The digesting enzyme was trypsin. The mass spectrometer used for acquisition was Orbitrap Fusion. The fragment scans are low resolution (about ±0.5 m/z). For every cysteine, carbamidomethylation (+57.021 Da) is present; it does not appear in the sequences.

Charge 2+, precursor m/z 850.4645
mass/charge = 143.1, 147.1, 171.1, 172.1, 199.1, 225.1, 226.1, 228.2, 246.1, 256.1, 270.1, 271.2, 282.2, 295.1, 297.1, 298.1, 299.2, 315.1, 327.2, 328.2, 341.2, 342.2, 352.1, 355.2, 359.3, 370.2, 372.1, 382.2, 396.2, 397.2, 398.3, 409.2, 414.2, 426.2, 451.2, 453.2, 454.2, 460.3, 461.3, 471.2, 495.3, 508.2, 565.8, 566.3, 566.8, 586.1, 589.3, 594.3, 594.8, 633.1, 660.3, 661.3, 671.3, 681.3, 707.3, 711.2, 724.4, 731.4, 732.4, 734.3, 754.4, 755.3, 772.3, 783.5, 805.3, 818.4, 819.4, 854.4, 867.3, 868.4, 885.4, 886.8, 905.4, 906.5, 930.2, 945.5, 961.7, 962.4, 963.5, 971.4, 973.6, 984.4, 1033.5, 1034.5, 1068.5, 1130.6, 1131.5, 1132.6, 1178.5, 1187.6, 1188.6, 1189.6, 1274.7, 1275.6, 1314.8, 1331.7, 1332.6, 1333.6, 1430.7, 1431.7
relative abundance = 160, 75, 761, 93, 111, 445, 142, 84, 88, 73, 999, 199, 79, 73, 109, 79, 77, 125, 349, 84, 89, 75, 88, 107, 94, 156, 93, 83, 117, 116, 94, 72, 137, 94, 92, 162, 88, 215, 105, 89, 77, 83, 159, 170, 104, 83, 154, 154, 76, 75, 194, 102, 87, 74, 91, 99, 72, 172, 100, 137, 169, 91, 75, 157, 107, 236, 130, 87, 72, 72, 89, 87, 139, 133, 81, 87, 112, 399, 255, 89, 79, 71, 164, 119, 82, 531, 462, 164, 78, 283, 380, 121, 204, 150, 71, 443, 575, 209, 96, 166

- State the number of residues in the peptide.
  A total of 19 residues.

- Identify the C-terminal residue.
  Lysine (K)

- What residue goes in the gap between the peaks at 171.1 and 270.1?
  Difference 99.0, in line with valine (V) (residue mass 99.1).

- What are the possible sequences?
  VAVVGSGPAGSSAAETLVK
Certainty: 0.99
Runners-up: none

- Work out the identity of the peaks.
  270.1 -> b3, 171.1 -> b2, 1130.6 -> y12, 1131.5 -> y12 13C, 1331.7 -> y15, 962.4 -> y10, 1187.6 -> y13, 963.5 -> y10 13C, 818.4 -> y8, 460.3 -> y4, 1274.7 -> y14, 660.3 -> y6, 731.4 -> y7, 1033.5 -> y11, 453.2 -> y9^2, 143.1 -> a2, 565.8 -> y12^2, 589.3 -> y5, 594.3 -> y13^2, 1275.6 -> y14 13C, 905.4 -> y9, 819.4 -> y8 13C, 1034.5 -> y11 13C, 661.3 -> y6 13C, 732.4 -> y7 13C, 1430.7 -> y16, 359.3 -> y3, 426.2 -> b5, 341.2 -> a4 or y3-H2O, 246.1 -> y2, 945.5 -> y10-NH3, 228.2 -> y2-H2O, 495.3 -> b6-H2O, 147.1 -> y1, 409.2 -> b5-NH3, 1314.8 -> y15-NH3

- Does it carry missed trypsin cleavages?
  None present.

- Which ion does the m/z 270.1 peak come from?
  m/z 270.1, ion b3, the first 3 residues (VAV), charge 1+.

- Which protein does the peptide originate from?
  Geranylgeranyl reductase (Tery_1823, Q114J4), residues 5 to 23.

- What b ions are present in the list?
  b2, b3 and b5.